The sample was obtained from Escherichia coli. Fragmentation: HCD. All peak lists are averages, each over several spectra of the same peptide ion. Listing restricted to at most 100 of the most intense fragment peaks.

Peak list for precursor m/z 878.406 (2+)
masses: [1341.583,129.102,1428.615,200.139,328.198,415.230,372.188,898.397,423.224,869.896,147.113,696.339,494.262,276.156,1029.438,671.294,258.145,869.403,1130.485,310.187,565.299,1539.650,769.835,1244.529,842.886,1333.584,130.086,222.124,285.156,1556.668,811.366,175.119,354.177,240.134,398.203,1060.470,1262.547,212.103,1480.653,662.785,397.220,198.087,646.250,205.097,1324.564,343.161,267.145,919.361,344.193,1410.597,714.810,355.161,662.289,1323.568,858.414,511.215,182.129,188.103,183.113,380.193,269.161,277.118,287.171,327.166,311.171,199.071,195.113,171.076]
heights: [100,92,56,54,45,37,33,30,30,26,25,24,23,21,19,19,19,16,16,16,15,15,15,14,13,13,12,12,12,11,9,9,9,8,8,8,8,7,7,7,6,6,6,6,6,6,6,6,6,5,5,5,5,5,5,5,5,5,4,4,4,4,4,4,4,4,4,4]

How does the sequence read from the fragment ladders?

The uncharged mass of the precursor at m/z 878.406 (2+) is 1754.797 Da.

y ladder from the C-terminus, baseline water + proton = 19.018:
y1 147.113: +128.095 = K
y2 276.156: +129.043 = E
y3 423.224: +147.068 = F
y4 494.262: +71.038 = A
y5 565.299: +71.037 = A
y6 696.339: +131.040 = M
y7 811.366: +115.027 = D
y8 898.397: +87.031 = S
y9 1029.438: +131.041 = M
y10 1130.485: +101.047 = T
y11 1244.529: +114.044 = N
y12 1341.583: +97.054 = P
y13 1428.615: +87.032 = S
y14 1556.668: +128.053 = Q
What is left from the last y ion to MH+: 199.14 = a gap consistent with A + K

b ladder (N-terminus first), start = proton (1.007):
b2 200.139: +199.132 = a gap consistent with A + K
b3 328.198: +128.059 = Q
b4 415.230: +87.032 = S
b? 858.414: +443.184 = an open gap
b? 1060.470: +202.056 = a gap consistent with D + S
b? 1262.547: +202.077 = a gap consistent with A + M, or C + V, or D + S, or T + T
b? 1333.584: +71.037 = A
b? 1480.653: +147.069 = F
The whole peptide (MH+ - H2O) lies 257.14 above the last b ion, matching a gap consistent with E + K, or R + T

Result: <gap 199.132>QSPNTMSDMAAFEK, incomplete where a mass is shown.

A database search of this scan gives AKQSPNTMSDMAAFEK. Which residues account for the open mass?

The gap of 199.132 is AK, calculated 199.132.
Total: 1754.797 Da calculated, 1754.797 Da from the precursor.

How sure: firm
Ion assignments:
* 147.113 = y1
* 276.156 = y2
* 423.224 = y3
* 494.262 = y4
* 565.299 = y5
* 696.339 = y6
* 811.366 = y7
* 898.397 = y8
* 1029.438 = y9
* 1130.485 = y10
* 1244.529 = y11
* 1341.583 = y12
* 671.294 = y12 2+
* 1428.615 = y13
* 714.810 = y13 2+
* 1556.668 = y14
* 842.886 = y15 2+
* 200.139 = b2
* 328.198 = b3
* 415.230 = b4
* 858.414 = b8
* 1060.470 = b10
* 1262.547 = b12
* 1333.584 = b13
* 1480.653 = b14
* 129.102 = y1-H2O
* 130.086 = y1-NH3
* 258.145 = y2-H2O
* 1323.568 = y12-H2O
* 1324.564 = y12-NH3
* 662.289 = y12-H2O 2+
* 662.785 = y12-NH3 2+
* 1410.597 = y13-H2O
* 1539.650 = y14-NH3
* 769.835 = y14-H2O 2+
* 182.129 = b2-H2O
* 183.113 = b2-NH3
* 310.187 = b3-H2O
* 311.171 = b3-NH3
* 397.220 = b4-H2O
* 398.203 = b4-NH3
* 869.403 = p-H2O 2+
* 869.896 = p-NH3 2+
* 212.103 = int PN
* 277.118 = int FE
* 344.193 = int KQS
* 646.250 = int PNTMSD